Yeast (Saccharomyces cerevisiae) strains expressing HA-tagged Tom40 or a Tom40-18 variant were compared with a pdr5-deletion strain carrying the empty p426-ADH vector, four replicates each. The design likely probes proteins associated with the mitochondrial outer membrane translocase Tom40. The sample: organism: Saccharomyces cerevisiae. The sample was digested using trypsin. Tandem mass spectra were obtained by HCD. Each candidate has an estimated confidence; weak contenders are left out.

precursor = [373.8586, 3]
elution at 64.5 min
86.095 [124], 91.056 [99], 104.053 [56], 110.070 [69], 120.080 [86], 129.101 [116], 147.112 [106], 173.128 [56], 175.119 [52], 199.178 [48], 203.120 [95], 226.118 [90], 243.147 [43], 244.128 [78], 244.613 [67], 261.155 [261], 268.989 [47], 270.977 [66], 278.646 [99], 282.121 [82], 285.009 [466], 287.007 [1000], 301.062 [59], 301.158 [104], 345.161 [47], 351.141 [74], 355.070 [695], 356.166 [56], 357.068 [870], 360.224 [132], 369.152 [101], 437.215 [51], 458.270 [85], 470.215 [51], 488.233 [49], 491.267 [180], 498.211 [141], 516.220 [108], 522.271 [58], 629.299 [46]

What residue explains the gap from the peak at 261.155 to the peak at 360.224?
The spacing of 99.069 matches valine (V), whose residue mass is 99.068.

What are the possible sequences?
SGHSFIMVNK
Chance of being right: 99%

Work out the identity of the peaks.
86.095 = immonium L/I, 104.053 = immonium M, 110.070 = immonium H, 120.080 = immonium F, 129.101 = y1-H2O, 147.112 = y1, 243.147 = y2-H2O, 244.128 = y2-NH3, 261.155 = y2, 282.121 = b3, 345.161 = internal MVN, 351.141 = b4-H2O, 360.224 = y3, 369.152 = b4, 491.267 = y4, 498.211 = b5-H2O, 516.220 = b5, 629.299 = b6

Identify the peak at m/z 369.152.
m/z 369.152 is due to b4, that is, the first 4 residues (SGHS), charge 1+.

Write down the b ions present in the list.
b3, b4, b5 and b6.

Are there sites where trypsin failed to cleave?
The peptide contains none.

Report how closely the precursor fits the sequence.
Calculation gives m/z 373.8587, hence an error of -0.3 ppm.